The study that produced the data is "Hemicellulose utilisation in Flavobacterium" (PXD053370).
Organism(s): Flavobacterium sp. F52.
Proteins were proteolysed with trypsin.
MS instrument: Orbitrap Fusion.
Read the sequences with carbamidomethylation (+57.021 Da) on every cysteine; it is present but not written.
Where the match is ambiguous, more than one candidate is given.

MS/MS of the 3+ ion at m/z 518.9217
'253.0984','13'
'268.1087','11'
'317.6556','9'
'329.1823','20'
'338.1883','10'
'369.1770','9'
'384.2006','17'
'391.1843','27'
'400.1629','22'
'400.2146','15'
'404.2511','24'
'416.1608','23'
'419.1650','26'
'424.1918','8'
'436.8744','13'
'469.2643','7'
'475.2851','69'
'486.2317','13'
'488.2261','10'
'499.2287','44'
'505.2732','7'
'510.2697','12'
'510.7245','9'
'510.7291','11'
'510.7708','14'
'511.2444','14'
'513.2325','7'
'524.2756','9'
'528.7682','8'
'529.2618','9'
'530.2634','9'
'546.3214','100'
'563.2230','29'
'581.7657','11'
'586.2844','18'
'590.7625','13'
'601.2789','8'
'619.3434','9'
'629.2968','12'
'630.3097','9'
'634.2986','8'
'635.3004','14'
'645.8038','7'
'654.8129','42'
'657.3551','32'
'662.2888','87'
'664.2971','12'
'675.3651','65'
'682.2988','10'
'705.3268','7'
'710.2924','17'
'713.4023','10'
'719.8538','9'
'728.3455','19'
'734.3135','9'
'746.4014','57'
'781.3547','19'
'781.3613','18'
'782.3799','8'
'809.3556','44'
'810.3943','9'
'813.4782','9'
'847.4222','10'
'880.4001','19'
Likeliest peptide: VFHDYFAEAAKEK [99%]
Mods: none; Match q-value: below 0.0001; Order not shown by the fragments: K11-K13
Annotated peaks:
'253.0984','13' unassigned
'268.1087','11' unassigned
'317.6556','9' unassigned
'329.1823','20' y6-H2O++
'338.1883','10' y6++
'369.1770','9' unassigned
'384.2006','17' b3
'391.1843','27' unassigned
'400.1629','22' int FHD
'400.2146','15' int EAAK
'404.2511','24' y3
'416.1608','23' unassigned
'419.1650','26' unassigned
'424.1918','8' unassigned
'436.8744','13' y11+++
'469.2643','7' unassigned
'475.2851','69' y4
'486.2317','13' unassigned
'488.2261','10' unassigned
'499.2287','44' b4
'505.2732','7' unassigned
'510.2697','12' unassigned
'510.7245','9' unassigned
'510.7291','11' unassigned
'510.7708','14' unassigned
'511.2444','14' unassigned
'513.2325','7' unassigned
'524.2756','9' unassigned
'528.7682','8' y9++
'529.2618','9' unassigned
'530.2634','9' unassigned
'546.3214','100' y5
'563.2230','29' int FHDY
'581.7657','11' unassigned
'586.2844','18' y10++
'590.7625','13' unassigned
'601.2789','8' unassigned
'619.3434','9' unassigned
'629.2968','12' unassigned
'630.3097','9' unassigned
'634.2986','8' a5
'635.3004','14' unassigned
'645.8038','7' y11-H2O++
'654.8129','42' y11++
'657.3551','32' y6-H2O
'662.2888','87' b5
'664.2971','12' unassigned
'675.3651','65' y6
'682.2988','10' unassigned
'705.3268','7' unassigned
'710.2924','17' unassigned
'713.4023','10' unassigned
'719.8538','9' unassigned
'728.3455','19' y12++
'734.3135','9' unassigned
'746.4014','57' y7
'781.3547','19' unassigned
'781.3613','18' a6
'782.3799','8' unassigned
'809.3556','44' b6
'810.3943','9' unassigned
'813.4782','9' unassigned
'847.4222','10' unassigned
'880.4001','19' b7